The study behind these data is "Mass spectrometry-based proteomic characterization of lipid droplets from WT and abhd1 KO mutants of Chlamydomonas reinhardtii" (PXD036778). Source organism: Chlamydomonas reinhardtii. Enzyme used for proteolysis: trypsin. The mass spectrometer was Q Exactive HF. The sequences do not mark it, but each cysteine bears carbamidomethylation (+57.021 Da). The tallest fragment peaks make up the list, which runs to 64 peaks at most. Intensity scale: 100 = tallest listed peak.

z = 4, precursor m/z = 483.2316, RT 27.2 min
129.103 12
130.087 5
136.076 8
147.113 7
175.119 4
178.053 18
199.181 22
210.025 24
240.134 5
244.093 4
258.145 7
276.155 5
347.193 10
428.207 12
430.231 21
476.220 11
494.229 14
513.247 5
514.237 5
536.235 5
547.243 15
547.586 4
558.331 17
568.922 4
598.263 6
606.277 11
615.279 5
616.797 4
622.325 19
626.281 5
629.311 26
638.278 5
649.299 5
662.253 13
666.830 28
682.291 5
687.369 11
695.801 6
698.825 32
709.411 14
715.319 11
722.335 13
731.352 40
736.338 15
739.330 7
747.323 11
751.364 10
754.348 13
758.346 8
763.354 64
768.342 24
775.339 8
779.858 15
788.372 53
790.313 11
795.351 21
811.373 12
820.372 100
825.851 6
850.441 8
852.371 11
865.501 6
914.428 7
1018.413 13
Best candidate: ILNEM[Oxidation]RDQYEKM[Oxidation]AEK
Confidence: 99%
Formula: C80H132N22O29S2
Theoretical neutral mass: 1928.8972 Da
Error: +0.0 ppm
Share of listed intensity explained: 41%
Bonds covered: 10 of 14
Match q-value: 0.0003
Neutral mass: 1928.897 Da
Order not fixed by the main ion series: E4-Q8
What each peak is: 129.103 is y1-H2O, 130.087 is y1-NH3, 136.076 is imm(Y), 147.113 is y1, 199.181 is a2, 258.145 is y2-H2O, 276.155 is y2, 347.193 is y3, 430.231 is y4-CH4SO, 476.220 is y4-H2O, 494.229 is y4, 606.277 is y14(3+), 622.325 is y5, 687.369 is y6-CH4SO, 751.364 is y6, 763.354 is y12-CH4SO(2+), 795.351 is y12(2+), 820.372 is y13-CH4SO(2+), 852.371 is y13(2+), 914.428 is y7